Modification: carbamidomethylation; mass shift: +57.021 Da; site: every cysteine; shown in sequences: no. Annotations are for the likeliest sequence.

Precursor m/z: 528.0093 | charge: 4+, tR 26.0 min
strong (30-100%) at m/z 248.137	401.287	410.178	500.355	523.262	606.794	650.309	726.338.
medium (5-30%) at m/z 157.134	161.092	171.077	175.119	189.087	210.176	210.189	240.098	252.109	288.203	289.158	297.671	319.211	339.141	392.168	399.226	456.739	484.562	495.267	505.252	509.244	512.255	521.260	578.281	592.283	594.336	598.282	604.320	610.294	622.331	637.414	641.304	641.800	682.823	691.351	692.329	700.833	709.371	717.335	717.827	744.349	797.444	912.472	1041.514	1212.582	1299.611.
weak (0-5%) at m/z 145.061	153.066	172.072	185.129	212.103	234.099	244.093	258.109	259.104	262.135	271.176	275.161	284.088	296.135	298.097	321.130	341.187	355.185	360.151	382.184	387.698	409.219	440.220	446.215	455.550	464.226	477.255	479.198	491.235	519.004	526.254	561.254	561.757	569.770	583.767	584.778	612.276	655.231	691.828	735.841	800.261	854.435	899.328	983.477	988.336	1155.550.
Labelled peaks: 175.119 (y1) | 288.203 (y2) | 401.287 (y3) | 500.355 (y4) | 637.414 (y5) | 319.211 (y5 2+) | 797.444 (y6) | 399.226 (y6 2+) | 912.472 (y7) | 456.739 (y7 2+) | 1041.514 (y8) | 521.260 (y8 2+) | 1155.550 (y9) | 578.281 (y9 2+) | 1212.582 (y10) | 606.794 (y10 2+) | 1299.611 (y11) | 650.309 (y11 2+) | 700.833 (y12 2+) | 744.349 (y13 2+) | 252.109 (b3) | 339.141 (b4) | 410.178 (b5) | 523.262 (b6) | 262.135 (b6 2+) | 622.331 (b7) | 355.185 (b8 2+) | 271.176 (y2-NH3) | 512.255 (y8-H2O 2+) | 569.770 (y9-NH3 2+) | 598.282 (y10-NH3 2+) | 641.304 (y11-H2O 2+) | 641.800 (y11-NH3 2+) | 691.828 (y12-H2O 2+) | 735.841 (y13-NH3 2+) | 234.099 (b3-H2O) | 321.130 (b4-H2O) | 392.168 (b5-H2O) | 505.252 (b6-H2O) | 604.320 (b7-H2O) | 691.351 (b8-H2O) | 440.220 (b10-H2O 2+) | 382.184 (a5) | 495.267 (a6) | 594.336 (a7) | 145.061 (SG internal) | 157.134 (AI-CO internal) | 161.092 (ST-CO internal) | 171.077 (ST-H2O internal) | 172.072 (GN internal) | 185.129 (AI internal) | 189.087 (ST internal) | 244.093 (NE internal) | 259.104 (SGN internal) | 296.135 (HSA internal) | 298.097 (CH internal) | 360.151 (TSGN internal) | 409.219 (HSAI internal) | 692.329 (y12-H2O 2+ iso1)
What it could be:
1. GGHSAIVSTSGNEDCHVILR 0.99
PTMs: only the fixed ones

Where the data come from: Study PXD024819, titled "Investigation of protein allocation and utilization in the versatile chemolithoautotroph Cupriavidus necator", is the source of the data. Biological source: Cupriavidus necator H16. Sample conditions: strain: H16 (DSM 428); genome: GCA_000009285.2; material: whole cells; setting: chemostat steady state; medium: minimal medium, ammonium limitation (fructose carbon source); dilution rate: 0.20 per hour. Digestion was done with trypsin. Measured on Q Exactive HF (HCD).